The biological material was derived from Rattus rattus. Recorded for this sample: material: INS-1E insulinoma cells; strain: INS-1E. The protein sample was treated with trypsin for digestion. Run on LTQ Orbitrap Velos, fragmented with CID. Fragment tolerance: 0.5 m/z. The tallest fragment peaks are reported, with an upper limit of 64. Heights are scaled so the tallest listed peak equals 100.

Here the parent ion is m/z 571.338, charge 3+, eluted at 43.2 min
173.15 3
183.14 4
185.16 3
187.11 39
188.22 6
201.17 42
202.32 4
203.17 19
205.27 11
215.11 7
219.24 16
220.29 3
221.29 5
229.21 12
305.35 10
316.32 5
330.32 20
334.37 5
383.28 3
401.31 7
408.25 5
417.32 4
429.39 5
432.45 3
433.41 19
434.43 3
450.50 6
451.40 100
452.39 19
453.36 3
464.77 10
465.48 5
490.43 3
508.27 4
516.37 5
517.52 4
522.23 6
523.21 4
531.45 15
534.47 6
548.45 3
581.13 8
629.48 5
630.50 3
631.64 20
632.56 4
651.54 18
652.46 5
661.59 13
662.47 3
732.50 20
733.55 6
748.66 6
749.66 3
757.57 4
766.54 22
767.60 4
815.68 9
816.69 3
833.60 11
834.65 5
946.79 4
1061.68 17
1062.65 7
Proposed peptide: (itraq8)-QDLATLDVTK(itraq8)
Confidence: very high
Calculated monoisotopic mass: 1710.9977 Da
Annotation: 451.40: y1, 766.54: y4, 631.64: b9++ or y9-H2O++, 732.50: b4, 433.41: b1, 452.39: y1 13C, 651.54: y3, 1061.68: b7, 531.45: b7++ or b2-NH3, 661.59: b3, 833.60: b5, 464.77: b6-H2O++, 1062.65: b7 13C, 534.47: y2-H2O, 733.55: b4 13C, 652.46: y3 13C, 834.65: b5 13C, 767.60: y4 13C, 417.32: b5++, 946.79: b6, 548.45: b2, 662.47: b3 13C